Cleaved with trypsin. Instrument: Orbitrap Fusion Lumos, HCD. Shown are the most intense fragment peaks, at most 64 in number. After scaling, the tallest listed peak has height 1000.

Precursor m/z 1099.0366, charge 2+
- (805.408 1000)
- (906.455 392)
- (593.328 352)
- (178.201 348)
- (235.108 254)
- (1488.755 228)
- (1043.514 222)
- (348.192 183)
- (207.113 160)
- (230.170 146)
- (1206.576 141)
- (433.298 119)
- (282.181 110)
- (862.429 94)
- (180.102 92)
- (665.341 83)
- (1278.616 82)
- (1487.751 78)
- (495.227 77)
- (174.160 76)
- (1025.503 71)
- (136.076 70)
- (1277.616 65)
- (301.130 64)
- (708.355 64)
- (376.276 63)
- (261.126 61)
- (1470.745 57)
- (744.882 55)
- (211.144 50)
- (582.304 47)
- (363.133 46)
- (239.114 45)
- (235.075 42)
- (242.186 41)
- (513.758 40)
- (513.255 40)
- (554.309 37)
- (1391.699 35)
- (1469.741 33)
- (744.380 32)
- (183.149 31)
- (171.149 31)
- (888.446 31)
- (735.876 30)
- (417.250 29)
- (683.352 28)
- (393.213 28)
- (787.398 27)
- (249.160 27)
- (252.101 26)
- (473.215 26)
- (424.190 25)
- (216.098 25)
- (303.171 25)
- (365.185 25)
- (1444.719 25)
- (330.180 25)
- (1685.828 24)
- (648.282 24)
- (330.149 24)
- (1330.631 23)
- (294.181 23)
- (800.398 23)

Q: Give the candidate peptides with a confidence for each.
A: AYLM(ox)SQPLAYHTPDC(cam)GK(tmt) (almost certain, 99%)

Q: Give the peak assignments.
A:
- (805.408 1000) y_5
- (906.455 392) y_6
- (593.328 352) y_3
- (178.201 348) ?
- (235.108 254) b_2
- (1488.755 228) ?
- (1043.514 222) y_7
- (348.192 183) b_3
- (207.113 160) a_2
- (230.170 146) cleaved tag
- (1206.576 141) y_8
- (433.298 119) y_2
- (282.181 110) internal-PLA
- (862.429 94) ?
- (180.102 92) ?
- (665.341 83) ?
- (1278.616 82) y_9 M+1
- (1487.751 78) y_11
- (495.227 77) b_4
- (174.160 76) ?
- (1025.503 71) y_7-H2O
- (136.076 70) imm Y
- (1277.616 65) y_9
- (301.130 64) internal-YH
- (708.355 64) y_4
- (376.276 63) y_1
- (261.126 61) internal-LM(ox)
- (1470.745 57) y_11-H2O M+1
- (744.882 55) y_11^2 M+1
- (211.144 50) internal-PL
- (582.304 47) internal-PLAYH
- (363.133 46) internal-M(ox)SQ
- (239.114 45) internal-HT
- (235.075 42) internal-M(ox)S
- (242.186 41) ?
- (513.758 40) ?
- (513.255 40) ?
- (554.309 37) ?
- (1391.699 35) ?
- (1469.741 33) y_11-H2O
- (744.380 32) y_11^2
- (183.149 31) internal-PL-CO
- (171.149 31) ?
- (888.446 31) y_6-H2O
- (735.876 30) ?
- (417.250 29) ?
- (683.352 28) internal-PLAYHT
- (393.213 28) ?
- (787.398 27) y_5-H2O
- (249.160 27) ?
- (252.101 26) ?
- (473.215 26) internal-AYHT
- (424.190 25) internal-YLM(ox)
- (216.098 25) internal-SQ
- (303.171 25) ?
- (365.185 25) ?
- (1444.719 25) ?
- (330.180 25) b_3-H2O
- (1685.828 24) y_13-NH3
- (648.282 24) ?
- (330.149 24) ?
- (1330.631 23) ?
- (294.181 23) ?
- (800.398 23) ?